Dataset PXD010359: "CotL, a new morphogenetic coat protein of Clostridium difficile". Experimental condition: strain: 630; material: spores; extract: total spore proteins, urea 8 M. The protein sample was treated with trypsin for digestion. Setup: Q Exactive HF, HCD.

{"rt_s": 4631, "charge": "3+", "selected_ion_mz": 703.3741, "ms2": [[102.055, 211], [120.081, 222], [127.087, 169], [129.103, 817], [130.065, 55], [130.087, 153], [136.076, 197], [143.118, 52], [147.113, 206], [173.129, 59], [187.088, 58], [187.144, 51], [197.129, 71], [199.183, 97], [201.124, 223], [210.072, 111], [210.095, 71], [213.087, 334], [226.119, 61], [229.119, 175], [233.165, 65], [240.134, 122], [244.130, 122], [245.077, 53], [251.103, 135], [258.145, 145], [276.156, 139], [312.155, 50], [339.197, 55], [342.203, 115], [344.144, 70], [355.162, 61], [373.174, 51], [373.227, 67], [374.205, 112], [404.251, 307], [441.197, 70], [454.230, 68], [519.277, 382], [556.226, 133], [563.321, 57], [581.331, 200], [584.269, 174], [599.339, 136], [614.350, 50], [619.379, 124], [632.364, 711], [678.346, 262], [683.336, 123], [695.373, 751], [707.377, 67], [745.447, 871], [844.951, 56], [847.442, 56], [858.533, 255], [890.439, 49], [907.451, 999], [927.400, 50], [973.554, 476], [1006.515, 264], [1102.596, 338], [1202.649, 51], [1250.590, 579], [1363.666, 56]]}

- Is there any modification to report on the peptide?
  Yes; cyclisation to pyroglutamate on the N-terminus.

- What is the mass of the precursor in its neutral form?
  Neutral mass: 2107.100 Da; formula: (m/z − 1.00728) × 3.

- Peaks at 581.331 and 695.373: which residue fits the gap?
  Difference 114.042, in line with asparagine (N) (residue mass 114.043).

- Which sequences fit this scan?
  1. [Gln->pyro-Glu]-QLVKENPDVEDILLDKEK	99%

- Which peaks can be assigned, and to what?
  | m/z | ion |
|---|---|
| 102.06 | Imm-E |
| 129.10 | y1-H2O |
| 130.09 | y1-NH3 |
| 147.11 | y1 |
| 197.13 | a2 |
| 201.12 | internal VE-CO |
| 213.09 | internal PD |
| 229.12 | internal VE |
| 244.13 | internal DK |
| 245.08 | internal ED |
| 258.15 | y2-H2O |
| 276.16 | y2 |
| 312.16 | internal PDV |
| 342.20 | internal DIL |
| 344.14 | internal DVE |
| 355.16 | internal DKE-H2O |
| 373.17 | internal DKE |
| 373.23 | y6 2+ |
| 404.25 | y3 |
| 441.20 | internal PDVE |
| 454.23 | b8 2+ |
| 519.28 | y4 |
| 556.23 | internal PDVED |
| 563.32 | b5-H2O |
| 581.33 | b5 |
| 614.35 | y5-H2O |
| 632.36 | y5 |
| 678.35 | b6-NH3 |
| 695.37 | b6 |
| 707.38 | y12 2+ |
| 745.45 | y6 |
| 858.53 | y7 |
| 907.45 | b8 |
| 973.55 | y8 |
| 1006.52 | b9 |
| 1102.60 | y9 |
| 1250.59 | b11 |
| 1363.67 | b12 |

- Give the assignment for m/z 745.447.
  The peak at m/z 745.447 is the ion y6, which here means the last 6 residues (LLDKEK), charge 1+.